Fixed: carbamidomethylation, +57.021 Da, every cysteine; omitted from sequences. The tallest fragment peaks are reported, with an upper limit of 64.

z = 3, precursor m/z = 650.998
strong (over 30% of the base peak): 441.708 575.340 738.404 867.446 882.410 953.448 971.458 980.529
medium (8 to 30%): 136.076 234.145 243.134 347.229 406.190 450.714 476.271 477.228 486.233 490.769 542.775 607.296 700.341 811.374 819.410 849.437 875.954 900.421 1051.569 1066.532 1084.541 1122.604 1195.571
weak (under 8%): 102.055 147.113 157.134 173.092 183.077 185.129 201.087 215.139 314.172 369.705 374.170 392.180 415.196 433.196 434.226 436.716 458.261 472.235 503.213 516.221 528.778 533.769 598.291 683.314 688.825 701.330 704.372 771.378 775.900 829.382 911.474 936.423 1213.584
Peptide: EALSHYQAALEYVEISK
ID confidence: very strong
Other possibilities: nothing close
Modifications: none | Observed mass: 1949.972 Da | Order not fixed by the main ion series: H5-Y6
Peaks accounted for: y7 at 867.45 | y6 at 738.40 | b9-H2O at 953.45 | y8 at 980.53 | b8-H2O at 882.41 | b9 at 971.46 | y5 at 575.34 | b8-H2O++ at 441.71 | y4 at 476.27 | b9-H2O++ at 477.23 | y15++ at 875.95 | b9++ at 486.23 | y2 at 234.15 | y8++ at 490.77 | b7-H2O at 811.37 | b7-H2O++ at 406.19 | internal LE at 243.13 | immonium Y at 136.08 | b8++ at 450.71 | y3 at 347.23 | b10-H2O at 1066.53 | y9 at 1051.57 | b11-H2O at 1195.57 | b8 at 900.42 | y7-H2O at 849.44 | b10 at 1084.54 | y14++ at 819.41 | b11++ at 607.30 | b10++ at 542.78 | y10 at 1122.60 | b10-H2O++ at 533.77 | y6++ at 369.71 | a2 at 173.09 | a1 at 102.06 | internal LE-CO at 215.14 | b11 at 1213.58 | b11-H2O++ at 598.29 | b2 at 201.09 | b7 at 829.38 | b6-H2O at 683.31 | y4-H2O at 458.26 | y1 at 147.11 | internal AL at 185.13 | internal AL-CO at 157.13 | internal EYV at 392.18 | b12++ at 688.83 | b7++ at 415.20 | b6 at 701.33 | y13++ at 775.90 | y16++ at 911.47 | b3 at 314.17 | internal SHYQ at 516.22 | b2-H2O at 183.08 | internal EYV-H2O at 374.17 | y7++ at 434.23

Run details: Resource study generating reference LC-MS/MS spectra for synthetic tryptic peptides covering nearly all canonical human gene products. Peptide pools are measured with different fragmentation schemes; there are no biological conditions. Experimental condition: run type: standard. Fragmented using HCD. The sample consists of synthetic peptides.